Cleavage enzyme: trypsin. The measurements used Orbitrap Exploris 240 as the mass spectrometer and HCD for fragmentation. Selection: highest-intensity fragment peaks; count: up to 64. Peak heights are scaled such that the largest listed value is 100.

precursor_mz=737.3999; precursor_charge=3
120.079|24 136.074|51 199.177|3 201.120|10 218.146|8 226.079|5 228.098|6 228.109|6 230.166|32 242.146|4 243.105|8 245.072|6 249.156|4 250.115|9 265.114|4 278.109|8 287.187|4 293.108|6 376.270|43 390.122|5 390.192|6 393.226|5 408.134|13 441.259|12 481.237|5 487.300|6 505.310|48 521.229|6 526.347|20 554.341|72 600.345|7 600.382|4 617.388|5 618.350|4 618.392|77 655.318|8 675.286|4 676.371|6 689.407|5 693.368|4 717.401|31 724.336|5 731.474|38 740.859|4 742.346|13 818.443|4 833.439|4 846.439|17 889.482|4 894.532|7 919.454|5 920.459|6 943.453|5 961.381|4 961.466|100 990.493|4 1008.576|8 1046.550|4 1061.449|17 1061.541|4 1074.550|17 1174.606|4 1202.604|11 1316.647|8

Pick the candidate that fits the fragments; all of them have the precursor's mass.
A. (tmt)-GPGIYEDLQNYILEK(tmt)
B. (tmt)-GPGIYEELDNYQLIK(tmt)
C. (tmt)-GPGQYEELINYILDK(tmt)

Answer: A ((tmt)-GPGIYEDLQNYILEK(tmt)). b and y ions with a match: 15 for A, 6 for B and 4 for C.

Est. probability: 0.99
Matched peaks: 961.47 b7, 618.39 y3, 554.34 b4, 136.07 Y immonium, 505.31 y2, 376.27 y1, 731.47 y4, 230.17 tag ion, 717.40 b5, 526.35 a4, 846.44 b6, 1074.55 b8, 408.13 internal-YED, 441.26 b3, 1202.60 b9, 250.12 internal-NY-CO, 1316.65 b10, 243.11 internal-QN, 1008.58 y6, 278.11 internal-NY, 894.53 y5, 487.30 y2-H2O, 293.11 internal-YE, 245.07 internal-ED, 689.41 a5, 943.45 b7-H2O, 390.12 internal-YED-H2O, 675.29 internal-PGIYED, 287.19 b1, 265.11 internal-YE-CO, 600.38 y3-H2O, 818.44 a6, 1174.61 a9, 242.15 internal-LQ, 1046.55 a8